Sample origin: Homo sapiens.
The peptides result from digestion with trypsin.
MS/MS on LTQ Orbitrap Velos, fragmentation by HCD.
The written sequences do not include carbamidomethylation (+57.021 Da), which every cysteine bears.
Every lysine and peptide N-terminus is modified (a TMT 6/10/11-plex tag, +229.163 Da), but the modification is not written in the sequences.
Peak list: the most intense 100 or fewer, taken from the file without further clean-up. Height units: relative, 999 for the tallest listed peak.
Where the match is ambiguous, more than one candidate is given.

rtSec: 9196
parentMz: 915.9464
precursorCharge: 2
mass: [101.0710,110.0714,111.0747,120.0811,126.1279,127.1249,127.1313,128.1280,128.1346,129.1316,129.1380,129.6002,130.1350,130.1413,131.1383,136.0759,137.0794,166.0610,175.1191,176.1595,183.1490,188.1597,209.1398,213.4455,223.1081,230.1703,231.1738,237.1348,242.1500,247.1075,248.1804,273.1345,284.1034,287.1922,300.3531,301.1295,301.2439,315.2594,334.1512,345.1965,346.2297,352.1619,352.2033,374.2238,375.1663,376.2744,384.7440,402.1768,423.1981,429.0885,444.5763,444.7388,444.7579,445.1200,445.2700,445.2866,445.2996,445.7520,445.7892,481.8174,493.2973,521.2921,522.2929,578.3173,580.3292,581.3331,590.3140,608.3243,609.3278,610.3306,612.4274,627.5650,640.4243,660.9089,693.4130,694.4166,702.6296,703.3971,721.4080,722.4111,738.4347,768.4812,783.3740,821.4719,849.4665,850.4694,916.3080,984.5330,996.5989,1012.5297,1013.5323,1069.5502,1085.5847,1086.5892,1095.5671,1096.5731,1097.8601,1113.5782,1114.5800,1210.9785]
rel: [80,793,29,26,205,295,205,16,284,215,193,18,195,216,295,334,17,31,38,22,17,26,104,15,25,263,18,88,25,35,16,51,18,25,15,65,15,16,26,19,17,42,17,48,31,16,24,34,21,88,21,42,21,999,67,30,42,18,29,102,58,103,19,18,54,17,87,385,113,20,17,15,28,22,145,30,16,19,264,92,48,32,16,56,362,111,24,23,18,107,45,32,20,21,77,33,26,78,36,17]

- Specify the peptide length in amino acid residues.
  Residue count: 14.

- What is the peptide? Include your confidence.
  GSFSIQYTYHVDAN
Assignment confidence: 99%

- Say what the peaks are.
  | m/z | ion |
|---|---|
| 110.0714 | imm H |
| 608.3243 | b4 |
| 849.4665 | b6 |
| 136.0759 | imm Y |
| 127.1249 | reporter |
| 131.1383 | reporter |
| 128.1346 | reporter |
| 721.4080 | b5 |
| 230.1703 | cleaved tag |
| 130.1413 | reporter |
| 129.1316 | reporter |
| 126.1279 | reporter |
| 127.1313 | reporter |
| 130.1350 | reporter |
| 129.1380 | reporter |
| 693.4130 | a5 |
| 609.3278 | b4 isotope |
| 850.4694 | b6 isotope |
| 1012.5297 | b7 |
| 209.1398 | int(HV-CO) |
| 521.2921 | b3 |
| 722.4111 | b5 isotope |
| 237.1348 | int(HV) |
| 590.3140 | b4-H2O |
| 101.0710 | imm Q |
| 1113.5782 | b8 |
| 1095.5671 | b8-H2O |
| 301.1295 | int(YH) |
| 493.2973 | a3 |
| 821.4719 | a6 |
| 580.3292 | a4 |
| 273.1345 | int(YH-CO) |
| 374.2238 | b2 |
| 1013.5323 | b7 isotope |
| 352.1619 | int(HVD) |
| 1114.5800 | b8 isotope |
| 402.1768 | int(TYH) |
| 1096.5731 | b8-H2O isotope |
| 694.4166 | a5 isotope |
| 111.0747 | imm H isotope |
| 120.0811 | imm F |
| 242.1500 | int(IQ) |
| 287.1922 | b1 |
| 984.5330 | a7 |
| 423.1981 | int(HVDA) |
| 1086.5892 | a8 isotope |
| 1085.5847 | a8 |
| 610.3306 | b4 2nd isotope |
| 522.2929 | b3 isotope |
| 703.3971 | b5-H2O |
| 231.1738 | cleaved tag isotope |
| 581.3331 | a4 isotope |
| 137.0794 | imm Y isotope |
| 346.2297 | a2 |
| 128.1280 | reporter |

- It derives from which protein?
  Semenogelin-1 (SEMG1, P04279), residues 61 to 74.

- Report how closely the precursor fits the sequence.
  We calculate m/z 915.9466, so the error is -0.3 ppm.